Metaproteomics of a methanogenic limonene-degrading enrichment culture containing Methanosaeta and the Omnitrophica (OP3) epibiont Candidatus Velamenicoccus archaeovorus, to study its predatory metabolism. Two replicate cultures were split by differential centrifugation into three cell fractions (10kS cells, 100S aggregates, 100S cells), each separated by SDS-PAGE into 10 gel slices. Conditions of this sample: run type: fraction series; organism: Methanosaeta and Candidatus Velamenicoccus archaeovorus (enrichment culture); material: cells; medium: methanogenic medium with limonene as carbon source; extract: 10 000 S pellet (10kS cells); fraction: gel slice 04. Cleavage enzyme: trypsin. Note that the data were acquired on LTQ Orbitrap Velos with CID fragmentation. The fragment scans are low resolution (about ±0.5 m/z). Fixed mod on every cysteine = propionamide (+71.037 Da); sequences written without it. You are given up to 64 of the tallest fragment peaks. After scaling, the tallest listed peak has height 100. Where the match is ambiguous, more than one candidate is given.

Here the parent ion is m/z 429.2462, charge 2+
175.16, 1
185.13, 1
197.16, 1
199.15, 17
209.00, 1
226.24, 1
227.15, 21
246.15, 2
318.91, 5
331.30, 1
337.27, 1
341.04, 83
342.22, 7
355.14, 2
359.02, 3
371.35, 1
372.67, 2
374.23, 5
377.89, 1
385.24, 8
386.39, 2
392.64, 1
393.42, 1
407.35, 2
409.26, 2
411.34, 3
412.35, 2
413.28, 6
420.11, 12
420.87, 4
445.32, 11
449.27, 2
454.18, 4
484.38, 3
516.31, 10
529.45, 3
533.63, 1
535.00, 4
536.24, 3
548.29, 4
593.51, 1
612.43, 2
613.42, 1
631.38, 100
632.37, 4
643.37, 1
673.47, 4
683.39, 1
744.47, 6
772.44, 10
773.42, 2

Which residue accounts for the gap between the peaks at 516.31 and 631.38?
Gap of 115.07 observed, consistent with residue mass 115.03 for aspartate (D).

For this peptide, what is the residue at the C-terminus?
Residue: arginine (R).

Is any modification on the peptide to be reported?
No reportable modification.

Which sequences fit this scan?
ILDAAQAR
Posterior probability: 99%

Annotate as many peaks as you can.
199.15 is a2; 227.15 is b2; 246.15 is y2; 374.23 is y3; 385.24 is a4; 413.28 is b4; 420.11 is p-H2O^2+; 445.32 is y4; 484.38 is b5; 516.31 is y5; 612.43 is b6; 631.38 is y6; 632.37 is y6 M+1; 744.47 is y7

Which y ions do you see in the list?
y2, y3, y4, y5, y6 and y7.

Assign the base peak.
m/z 631.38 corresponds to y6, i.e. the last 6 residues (DAAQAR), charge 1+.

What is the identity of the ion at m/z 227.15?
The ion b2 gives the peak at m/z 227.15; it corresponds to the first 2 residues (IL), charge 1+.

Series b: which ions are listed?
b2, b4, b5 and b6.